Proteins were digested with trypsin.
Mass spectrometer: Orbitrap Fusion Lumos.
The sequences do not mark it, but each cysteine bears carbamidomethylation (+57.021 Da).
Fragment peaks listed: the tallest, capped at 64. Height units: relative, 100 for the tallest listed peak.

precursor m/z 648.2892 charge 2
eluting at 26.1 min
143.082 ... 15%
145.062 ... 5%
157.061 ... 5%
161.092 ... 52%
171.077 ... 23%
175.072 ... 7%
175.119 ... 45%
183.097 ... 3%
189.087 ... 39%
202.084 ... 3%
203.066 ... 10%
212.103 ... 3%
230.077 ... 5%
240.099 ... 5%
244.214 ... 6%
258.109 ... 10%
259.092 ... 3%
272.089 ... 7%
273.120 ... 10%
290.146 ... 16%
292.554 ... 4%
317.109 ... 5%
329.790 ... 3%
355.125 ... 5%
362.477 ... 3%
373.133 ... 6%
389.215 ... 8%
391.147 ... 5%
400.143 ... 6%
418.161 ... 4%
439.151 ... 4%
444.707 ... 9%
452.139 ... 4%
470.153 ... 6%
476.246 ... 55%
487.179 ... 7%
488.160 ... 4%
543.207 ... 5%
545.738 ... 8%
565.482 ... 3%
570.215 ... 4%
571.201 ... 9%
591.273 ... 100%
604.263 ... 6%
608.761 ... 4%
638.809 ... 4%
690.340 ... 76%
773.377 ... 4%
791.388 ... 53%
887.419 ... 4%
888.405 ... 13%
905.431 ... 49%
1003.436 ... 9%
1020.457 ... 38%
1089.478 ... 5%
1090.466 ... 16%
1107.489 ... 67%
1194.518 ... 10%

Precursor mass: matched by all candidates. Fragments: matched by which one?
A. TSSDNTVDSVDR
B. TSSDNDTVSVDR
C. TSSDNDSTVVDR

A - TSSDNTVDSVDR.

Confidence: 99%
Ion assignments:
y1	175.12
y2	290.15
y3	389.22
y4	476.25
y5	591.27
y6	690.34
y7	791.39
y8	905.43
y9	1020.46
y10	1107.49
y11	1194.52
b2	189.09
b4	391.15
y2-NH3	273.12
y7-H2O	773.38
y8-H2O	887.42
y8-NH3	888.41
y8-NH3^2+	444.71
y9-NH3	1003.44
y10-H2O	1089.48
y10-NH3	1090.47
y10-NH3^2+	545.74
b2-H2O	171.08
b3-H2O	258.11
b4-H2O	373.13
b5-H2O	487.18
b5-NH3	488.16
a2	161.09
internal SS-H2O	157.06
internal SS	175.07
internal DN-CO	202.08
internal SD	203.07
internal DN	230.08
internal SDN	317.11